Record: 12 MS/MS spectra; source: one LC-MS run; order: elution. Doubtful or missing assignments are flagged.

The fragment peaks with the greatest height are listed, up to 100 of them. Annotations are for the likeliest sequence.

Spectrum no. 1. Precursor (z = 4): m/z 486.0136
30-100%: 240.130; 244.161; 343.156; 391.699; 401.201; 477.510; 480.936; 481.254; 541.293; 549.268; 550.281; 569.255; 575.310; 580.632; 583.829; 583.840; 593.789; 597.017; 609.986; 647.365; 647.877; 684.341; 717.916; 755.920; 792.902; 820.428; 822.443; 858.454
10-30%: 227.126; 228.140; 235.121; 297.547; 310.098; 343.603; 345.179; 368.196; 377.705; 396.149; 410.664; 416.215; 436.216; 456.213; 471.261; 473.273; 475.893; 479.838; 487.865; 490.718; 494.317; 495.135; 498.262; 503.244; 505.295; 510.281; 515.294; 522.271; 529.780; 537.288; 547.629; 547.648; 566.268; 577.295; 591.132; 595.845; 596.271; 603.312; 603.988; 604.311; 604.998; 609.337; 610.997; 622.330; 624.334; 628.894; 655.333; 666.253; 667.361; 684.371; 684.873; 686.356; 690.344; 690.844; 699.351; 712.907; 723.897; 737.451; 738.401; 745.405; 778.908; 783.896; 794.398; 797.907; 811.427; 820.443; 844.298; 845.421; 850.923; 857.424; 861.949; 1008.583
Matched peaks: 755.920 -> y13^2; 609.986 -> y16^3; 244.161 -> y2; 583.829 -> y10^2; 647.877 -> y11^2; 575.310 -> y10-NH3^2; 811.427 -> y14-H2O^2; 861.949 -> y15-H2O^2; 820.443 -> y14^2; 522.271 -> b10-H2O^2; 1008.583 -> y8; 494.317 -> y4
ID: LSTESEKSAKEKELHPK
Confidence: 0.99
Theoretical neutral mass: 1940.0215 Da; Share of listed intensity explained: 16%

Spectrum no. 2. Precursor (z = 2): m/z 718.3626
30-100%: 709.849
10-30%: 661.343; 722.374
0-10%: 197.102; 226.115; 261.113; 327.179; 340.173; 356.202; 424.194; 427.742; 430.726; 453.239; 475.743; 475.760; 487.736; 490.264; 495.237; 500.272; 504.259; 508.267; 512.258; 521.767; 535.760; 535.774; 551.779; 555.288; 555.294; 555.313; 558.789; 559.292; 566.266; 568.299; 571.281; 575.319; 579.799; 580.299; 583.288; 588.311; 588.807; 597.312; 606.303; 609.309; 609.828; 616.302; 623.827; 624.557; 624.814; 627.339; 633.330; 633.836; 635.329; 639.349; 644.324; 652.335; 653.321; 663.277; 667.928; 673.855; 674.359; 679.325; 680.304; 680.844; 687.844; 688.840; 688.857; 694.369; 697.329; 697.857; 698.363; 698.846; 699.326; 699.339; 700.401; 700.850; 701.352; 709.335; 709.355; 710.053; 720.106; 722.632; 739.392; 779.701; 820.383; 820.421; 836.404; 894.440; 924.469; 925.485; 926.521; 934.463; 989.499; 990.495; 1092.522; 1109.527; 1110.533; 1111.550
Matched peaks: 709.849 -> precursor-NH3^2; 722.374 -> b8-NH3; 697.329 -> y8; 709.355 -> precursor-H2O^2; 424.194 -> b5-NH3; 504.259 -> b11^2; 652.335 -> b15^2; 623.827 -> b14^2; 653.321 -> y15-NH3^2; 633.836 -> y14^2 13C; 924.469 -> y10; 327.179 -> b3; 356.202 -> internal GAAR; 588.311 -> b13^2; 583.288 -> b7; 633.330 -> y14^2; 680.304 -> y8-NH3; 580.299 -> b13-NH3^2 13C; 495.237 -> b6-NH3; 836.404 -> y9-NH3; 512.258 -> b6; 1109.527 -> y13; 1110.533 -> y13 13C; 1092.522 -> y13-NH3; 739.392 -> b8; 624.814 -> y14-NH3^2; 579.799 -> b13-NH3^2; 475.743 -> b10^2; 990.495 -> b11-NH3; 989.499 -> b11-H2O; 566.266 -> b7-NH3
ID: [+42.0106]-AGRGGAARPNGPAAGN
Confidence: 0.99
Theoretical neutral mass: 1434.7076 Da; Share of listed intensity explained: 60%

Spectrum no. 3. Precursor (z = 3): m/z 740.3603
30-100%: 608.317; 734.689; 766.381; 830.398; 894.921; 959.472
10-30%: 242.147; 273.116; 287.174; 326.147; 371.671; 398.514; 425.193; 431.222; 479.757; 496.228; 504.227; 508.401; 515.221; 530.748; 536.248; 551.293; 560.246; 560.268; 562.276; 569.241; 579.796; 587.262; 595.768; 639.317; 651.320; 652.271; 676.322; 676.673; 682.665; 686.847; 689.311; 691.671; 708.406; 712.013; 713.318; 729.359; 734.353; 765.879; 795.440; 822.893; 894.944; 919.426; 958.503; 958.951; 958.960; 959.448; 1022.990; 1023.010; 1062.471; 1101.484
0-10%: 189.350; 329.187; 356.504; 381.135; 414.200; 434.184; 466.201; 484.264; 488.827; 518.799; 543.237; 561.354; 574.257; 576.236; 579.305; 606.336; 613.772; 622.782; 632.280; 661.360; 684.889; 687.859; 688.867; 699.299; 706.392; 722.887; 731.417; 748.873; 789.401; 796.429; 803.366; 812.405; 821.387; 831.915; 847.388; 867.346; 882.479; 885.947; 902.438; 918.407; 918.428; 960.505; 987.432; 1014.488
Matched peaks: 894.921 -> y17^2; 830.398 -> y16^2; 734.689 -> precursor-NH3^3; 560.246 -> b12^2; 958.503 -> y7; 479.757 -> y7^2; 734.353 -> precursor-H2O^3; 958.960 -> y18^2; 689.311 -> b6; 1022.990 -> y19^2; 431.222 -> b4; 587.262 -> b13-NH3^2; 595.768 -> b13^2; 651.320 -> y12^2; 686.847 -> y13^2; 1101.484 -> b12-H2O; 560.268 -> b5; 795.440 -> y6; 765.879 -> y15^2; 708.406 -> y5; 1062.471 -> b11; 414.200 -> b4-NH3; 918.407 -> b9; 847.388 -> b8; 579.305 -> y10^2; 821.387 -> y16-H2O^2; 1014.488 -> y19-NH3^2; 987.432 -> b10-H2O; 543.237 -> b5-NH3; 561.354 -> internal KRYL; 622.782 -> b14-NH3^2
ID: SSQKEESAASGGAAYSKRYLE
Confidence: 0.99
Theoretical neutral mass: 2218.0502 Da; Share of listed intensity explained: 38%

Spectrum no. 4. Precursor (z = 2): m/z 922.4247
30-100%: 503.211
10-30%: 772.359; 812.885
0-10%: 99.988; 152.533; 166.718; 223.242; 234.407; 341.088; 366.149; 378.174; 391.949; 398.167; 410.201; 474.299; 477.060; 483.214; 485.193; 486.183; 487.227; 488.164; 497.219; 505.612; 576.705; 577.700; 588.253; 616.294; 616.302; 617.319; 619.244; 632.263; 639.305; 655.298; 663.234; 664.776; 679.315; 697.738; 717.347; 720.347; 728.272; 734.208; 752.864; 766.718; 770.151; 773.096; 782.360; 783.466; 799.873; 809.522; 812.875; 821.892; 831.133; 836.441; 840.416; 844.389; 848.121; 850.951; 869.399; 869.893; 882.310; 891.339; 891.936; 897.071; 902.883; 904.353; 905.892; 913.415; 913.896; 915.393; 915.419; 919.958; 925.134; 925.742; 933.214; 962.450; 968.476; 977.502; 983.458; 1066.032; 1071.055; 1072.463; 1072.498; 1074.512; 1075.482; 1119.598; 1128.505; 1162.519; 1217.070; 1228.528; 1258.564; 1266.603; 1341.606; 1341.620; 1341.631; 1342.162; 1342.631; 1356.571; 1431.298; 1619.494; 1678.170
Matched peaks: 503.211 -> y5; 772.359 -> b8; 398.167 -> internal PGQD; 616.294 -> y6; 485.193 -> y5-H2O; 913.415 -> precursor-H2O^2; 869.893 -> b17^2; 486.183 -> y5-NH3; 913.896 -> precursor-NH3^2; 799.873 -> y15^2; 869.399 -> b9; 1228.528 -> b12; 1341.631 -> b13; 717.347 -> y7; 1072.463 -> y10
ID: ASSERGPSPEETLPGQDS
Confidence: 0.90
Theoretical neutral mass: 1842.8232 Da; Share of listed intensity explained: 37%

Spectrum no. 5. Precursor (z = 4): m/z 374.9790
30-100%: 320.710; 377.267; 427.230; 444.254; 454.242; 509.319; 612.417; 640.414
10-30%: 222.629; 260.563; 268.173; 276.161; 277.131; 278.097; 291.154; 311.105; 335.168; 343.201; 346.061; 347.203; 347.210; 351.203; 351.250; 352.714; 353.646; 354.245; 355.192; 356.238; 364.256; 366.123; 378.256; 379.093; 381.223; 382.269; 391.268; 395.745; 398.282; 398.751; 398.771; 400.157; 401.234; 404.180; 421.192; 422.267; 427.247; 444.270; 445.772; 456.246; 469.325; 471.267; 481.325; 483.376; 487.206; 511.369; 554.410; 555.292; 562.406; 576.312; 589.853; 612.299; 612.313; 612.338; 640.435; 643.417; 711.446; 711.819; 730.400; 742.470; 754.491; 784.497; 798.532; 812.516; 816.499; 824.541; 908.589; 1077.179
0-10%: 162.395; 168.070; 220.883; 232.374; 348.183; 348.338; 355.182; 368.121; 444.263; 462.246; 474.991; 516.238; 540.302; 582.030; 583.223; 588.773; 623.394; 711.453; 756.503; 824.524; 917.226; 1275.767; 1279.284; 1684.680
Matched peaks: 640.414 -> b5; 444.254 -> y4; 612.417 -> a5; 427.230 -> y4-NH3; 320.710 -> b5^2; 268.173 -> b2-NH3; 398.282 -> b3; 555.292 -> y5-NH3; 824.541 -> b7; 347.203 -> y3; 222.629 -> y4^2; 511.369 -> b4; 483.376 -> a4; 623.394 -> b5-NH3
ID: KRLLELATQPART
Confidence: 0.99
Theoretical neutral mass: 1495.8835 Da; Share of listed intensity explained: 24%

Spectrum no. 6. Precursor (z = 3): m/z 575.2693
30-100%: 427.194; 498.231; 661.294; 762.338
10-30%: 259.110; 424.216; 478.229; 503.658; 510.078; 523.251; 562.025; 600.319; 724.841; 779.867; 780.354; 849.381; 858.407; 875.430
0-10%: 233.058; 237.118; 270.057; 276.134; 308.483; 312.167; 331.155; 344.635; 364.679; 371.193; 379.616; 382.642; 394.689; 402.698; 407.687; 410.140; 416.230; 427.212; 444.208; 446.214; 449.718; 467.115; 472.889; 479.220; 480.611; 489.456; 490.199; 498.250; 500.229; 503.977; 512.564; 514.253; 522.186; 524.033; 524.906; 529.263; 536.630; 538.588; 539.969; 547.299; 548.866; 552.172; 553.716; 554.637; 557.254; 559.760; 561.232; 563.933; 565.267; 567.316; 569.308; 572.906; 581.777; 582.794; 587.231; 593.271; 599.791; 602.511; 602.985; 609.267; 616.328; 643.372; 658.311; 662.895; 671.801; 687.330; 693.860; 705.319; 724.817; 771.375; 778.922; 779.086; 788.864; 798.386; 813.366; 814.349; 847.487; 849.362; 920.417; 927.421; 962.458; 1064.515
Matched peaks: 498.231 -> y5; 661.294 -> y6; 762.338 -> y7; 427.194 -> y4; 724.841 -> y14^2; 779.867 -> y15-H2O^2; 849.381 -> y8; 259.110 -> b2-NH3; 780.354 -> y15-NH3^2; 875.430 -> b8; 523.251 -> b10-H2O^2; 858.407 -> b8-NH3; 962.458 -> b9; 788.864 -> y15^2; 276.134 -> b2; 312.167 -> y3; 920.417 -> y9; 658.311 -> y13-H2O^2; 331.155 -> y6^2; 402.698 -> b7^2
ID: FQDKLGDASTYADGVH
Confidence: 0.99
Theoretical neutral mass: 1722.7849 Da; Share of listed intensity explained: 41%

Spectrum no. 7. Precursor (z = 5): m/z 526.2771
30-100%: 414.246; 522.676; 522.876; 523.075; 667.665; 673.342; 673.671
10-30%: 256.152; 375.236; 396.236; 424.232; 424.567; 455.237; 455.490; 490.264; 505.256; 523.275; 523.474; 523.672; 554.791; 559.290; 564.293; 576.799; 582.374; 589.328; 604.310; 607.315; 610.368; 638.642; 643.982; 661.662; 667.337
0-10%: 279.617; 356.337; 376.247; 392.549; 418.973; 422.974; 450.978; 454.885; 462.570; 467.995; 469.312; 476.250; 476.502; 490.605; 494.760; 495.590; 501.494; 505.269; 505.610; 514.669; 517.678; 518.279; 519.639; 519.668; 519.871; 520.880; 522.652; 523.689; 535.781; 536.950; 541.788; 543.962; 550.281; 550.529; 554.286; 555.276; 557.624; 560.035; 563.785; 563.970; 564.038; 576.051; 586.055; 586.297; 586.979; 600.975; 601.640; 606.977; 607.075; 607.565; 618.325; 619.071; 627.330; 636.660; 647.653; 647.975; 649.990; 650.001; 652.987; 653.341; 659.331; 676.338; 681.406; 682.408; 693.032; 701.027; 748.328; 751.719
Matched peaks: 414.246 -> b4; 522.876 -> precursor-NH3^5; 673.671 -> y16^3 13C; 523.075 -> precursor-NH3^5 13C; 673.342 -> y16^3; 522.676 -> precursor-H2O^5; 523.275 -> precursor-NH3^5 13C2; 610.368 -> b6; 523.474 -> precursor-NH3^5 13C3; 490.264 -> y4; 396.236 -> b4-H2O; 424.567 -> y10^3 13C; 589.328 -> y5; 424.232 -> y10^3; 375.236 -> y3; 582.374 -> a6; 256.152 -> b5^2; 600.975 -> b15^3; 462.570 -> y11^3; 751.719 -> b19^3; 627.330 -> y10-NH3^2; 681.406 -> b7; 505.269 -> b13^3
ID: GRLSPVAEEFRDRMRTHVDSLR
Confidence: 0.99
Theoretical neutral mass: 2626.3510 Da; Share of listed intensity explained: 45%

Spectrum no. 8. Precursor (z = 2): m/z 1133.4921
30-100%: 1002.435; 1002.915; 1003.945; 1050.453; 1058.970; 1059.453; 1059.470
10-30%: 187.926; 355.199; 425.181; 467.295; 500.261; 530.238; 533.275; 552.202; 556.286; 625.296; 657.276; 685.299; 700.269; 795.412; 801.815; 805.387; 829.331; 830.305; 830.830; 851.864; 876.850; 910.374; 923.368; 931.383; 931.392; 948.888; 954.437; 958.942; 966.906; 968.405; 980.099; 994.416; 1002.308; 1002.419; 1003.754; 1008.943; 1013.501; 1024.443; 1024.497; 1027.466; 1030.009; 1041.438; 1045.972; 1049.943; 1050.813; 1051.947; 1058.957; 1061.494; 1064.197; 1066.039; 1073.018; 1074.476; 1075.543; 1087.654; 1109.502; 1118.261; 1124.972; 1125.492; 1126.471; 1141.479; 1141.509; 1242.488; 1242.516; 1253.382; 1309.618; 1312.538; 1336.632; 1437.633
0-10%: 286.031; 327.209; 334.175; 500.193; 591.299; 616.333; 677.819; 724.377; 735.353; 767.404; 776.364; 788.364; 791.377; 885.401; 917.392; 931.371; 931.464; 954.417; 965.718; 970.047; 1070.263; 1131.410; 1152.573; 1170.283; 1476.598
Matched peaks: 1059.470 -> b21^2 13C; 1058.970 -> b21^2; 1002.915 -> b20^2 13C; 1050.453 -> b21-NH3^2; 966.906 -> b19^2; 1002.419 -> b20^2; 954.437 -> y9; 1312.538 -> b13; 931.383 -> b18^2; 1124.972 -> precursor-NH3^2; 1126.471 -> b11; 1049.943 -> b21-H2O^2; 1336.632 -> y13; 1024.443 -> y20^2; 700.269 -> b7; 533.275 -> y5; 500.193 -> b5; 791.377 -> y8; 334.175 -> y3
ID: SMGHSEAETPVDAYSNGQAALM
Confidence: 0.99
Theoretical neutral mass: 2264.9678 Da; Share of listed intensity explained: 29%

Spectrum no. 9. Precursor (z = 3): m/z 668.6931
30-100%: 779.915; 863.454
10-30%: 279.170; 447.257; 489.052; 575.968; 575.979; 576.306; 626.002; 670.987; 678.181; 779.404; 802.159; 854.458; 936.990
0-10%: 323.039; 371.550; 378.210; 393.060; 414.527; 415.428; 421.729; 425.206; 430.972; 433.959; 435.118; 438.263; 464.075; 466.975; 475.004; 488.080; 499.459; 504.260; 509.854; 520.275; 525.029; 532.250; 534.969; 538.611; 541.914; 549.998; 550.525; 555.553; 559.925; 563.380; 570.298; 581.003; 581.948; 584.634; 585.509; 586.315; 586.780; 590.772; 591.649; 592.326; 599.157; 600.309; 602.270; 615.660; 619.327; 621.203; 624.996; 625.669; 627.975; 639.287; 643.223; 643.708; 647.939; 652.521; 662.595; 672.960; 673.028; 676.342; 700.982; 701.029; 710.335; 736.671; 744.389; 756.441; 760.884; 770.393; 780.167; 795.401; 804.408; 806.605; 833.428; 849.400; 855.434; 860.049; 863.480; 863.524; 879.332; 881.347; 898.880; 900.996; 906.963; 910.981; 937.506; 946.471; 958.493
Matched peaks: 863.454 -> b15^2; 936.990 -> b16^2; 576.306 -> y5; 447.257 -> y4; 779.404 -> b13^2; 854.458 -> b15-H2O^2; 279.170 -> y2; 770.393 -> b13-H2O^2; 421.729 -> b7^2; 744.389 -> y7; 378.210 -> b6^2
ID: [+42.0106]-SKRNQVSYVRPAEPAFL
Confidence: 0.90
Theoretical neutral mass: 2003.0589 Da; Share of listed intensity explained: 28%

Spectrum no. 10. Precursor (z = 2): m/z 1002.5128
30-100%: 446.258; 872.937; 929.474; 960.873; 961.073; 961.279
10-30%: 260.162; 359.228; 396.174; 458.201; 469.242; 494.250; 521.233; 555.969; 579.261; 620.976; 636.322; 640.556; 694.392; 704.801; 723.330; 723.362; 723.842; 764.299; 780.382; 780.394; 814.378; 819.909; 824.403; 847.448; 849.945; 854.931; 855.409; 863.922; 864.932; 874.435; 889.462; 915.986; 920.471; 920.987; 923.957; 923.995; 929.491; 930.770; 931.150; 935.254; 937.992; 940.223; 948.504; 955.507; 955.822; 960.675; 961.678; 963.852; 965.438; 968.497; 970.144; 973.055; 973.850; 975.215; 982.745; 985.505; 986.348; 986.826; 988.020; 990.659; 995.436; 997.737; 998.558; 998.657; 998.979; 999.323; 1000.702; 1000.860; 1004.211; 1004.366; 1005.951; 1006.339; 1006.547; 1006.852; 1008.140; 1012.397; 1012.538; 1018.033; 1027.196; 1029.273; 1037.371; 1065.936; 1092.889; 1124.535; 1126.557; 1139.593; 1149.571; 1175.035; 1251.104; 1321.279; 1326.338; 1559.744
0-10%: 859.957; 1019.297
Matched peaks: 446.258 -> y4; 929.474 -> b18^2; 872.937 -> b17^2; 863.922 -> b17-H2O^2; 920.471 -> b18-H2O^2; 260.162 -> y2; 723.330 -> b14^2; 521.233 -> b5; 849.945 -> y16^2; 359.228 -> y3
ID: ASFSQGPINSANRDISVLQ
Confidence: 0.90
Theoretical neutral mass: 2003.0072 Da; Share of listed intensity explained: 15%

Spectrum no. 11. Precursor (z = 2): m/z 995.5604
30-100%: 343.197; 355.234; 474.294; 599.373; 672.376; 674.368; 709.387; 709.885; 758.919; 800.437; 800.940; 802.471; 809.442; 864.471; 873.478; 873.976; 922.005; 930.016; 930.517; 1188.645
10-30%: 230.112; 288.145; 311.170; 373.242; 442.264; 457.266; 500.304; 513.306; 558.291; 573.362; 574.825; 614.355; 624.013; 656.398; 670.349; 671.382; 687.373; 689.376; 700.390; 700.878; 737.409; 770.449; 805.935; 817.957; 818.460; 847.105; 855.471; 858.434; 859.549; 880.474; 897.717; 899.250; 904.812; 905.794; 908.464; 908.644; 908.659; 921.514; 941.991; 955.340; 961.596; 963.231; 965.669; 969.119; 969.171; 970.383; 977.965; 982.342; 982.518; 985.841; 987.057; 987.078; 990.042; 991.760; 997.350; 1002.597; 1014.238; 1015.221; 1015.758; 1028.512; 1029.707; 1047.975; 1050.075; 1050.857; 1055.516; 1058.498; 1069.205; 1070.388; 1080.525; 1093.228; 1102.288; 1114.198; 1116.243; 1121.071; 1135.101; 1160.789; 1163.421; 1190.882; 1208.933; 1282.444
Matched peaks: 930.517 -> b19^2 13C; 599.373 -> b5; 873.976 -> b18^2 13C; 930.016 -> b19^2; 758.919 -> b16^2; 800.940 -> b17-NH3^2; 864.471 -> b18-H2O^2; 709.885 -> b15^2 13C; 474.294 -> y4; 709.387 -> b15^2; 343.197 -> internal TQL; 873.478 -> b18^2; 800.437 -> b17-H2O^2; 355.234 -> y3-H2O; 802.471 -> y8; 1188.645 -> b12; 809.442 -> b17^2; 457.266 -> y4-NH3; 373.242 -> y3; 656.398 -> b6; 573.362 -> y5; 442.264 -> internal VTQL; 987.057 -> precursor-NH3^2; 500.304 -> b4; 921.514 -> b19-NH3^2; 700.390 -> b15-H2O^2; 288.145 -> b2; 700.878 -> b15-NH3^2; 770.449 -> b8
ID: MRVLVGGGTGFIGTAVTQLL
Confidence: 0.99
Theoretical neutral mass: 1989.1081 Da; Share of listed intensity explained: 53%

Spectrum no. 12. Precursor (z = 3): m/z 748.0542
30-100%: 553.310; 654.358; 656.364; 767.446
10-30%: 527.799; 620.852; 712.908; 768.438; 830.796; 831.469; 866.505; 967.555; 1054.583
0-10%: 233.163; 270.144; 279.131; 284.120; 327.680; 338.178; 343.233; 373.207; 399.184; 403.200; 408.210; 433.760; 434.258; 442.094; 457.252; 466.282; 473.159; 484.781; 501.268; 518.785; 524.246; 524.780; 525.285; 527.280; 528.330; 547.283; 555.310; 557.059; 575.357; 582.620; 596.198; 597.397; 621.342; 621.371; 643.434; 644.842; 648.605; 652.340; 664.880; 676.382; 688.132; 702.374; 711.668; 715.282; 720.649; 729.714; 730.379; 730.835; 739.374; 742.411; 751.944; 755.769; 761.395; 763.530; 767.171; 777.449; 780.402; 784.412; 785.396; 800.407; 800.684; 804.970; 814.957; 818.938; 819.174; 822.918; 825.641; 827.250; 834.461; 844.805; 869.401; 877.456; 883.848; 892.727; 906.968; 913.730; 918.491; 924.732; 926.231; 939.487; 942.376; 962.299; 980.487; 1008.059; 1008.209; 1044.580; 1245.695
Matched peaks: 654.358 -> b6; 553.310 -> b5; 466.282 -> b4; 784.412 -> b14^2; 327.680 -> b6^2; 338.178 -> b3; 547.283 -> y5
ID: SHLKSTHSGKIDYIAGLDSRG
Confidence: 0.75

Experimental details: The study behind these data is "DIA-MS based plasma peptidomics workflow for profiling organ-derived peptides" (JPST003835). Taxon: Mus musculus. Experimental condition: material: kidney; extract: endogenous peptide extract. Measurement was carried out with no protease digestion. Data were collected on timsTOF HT.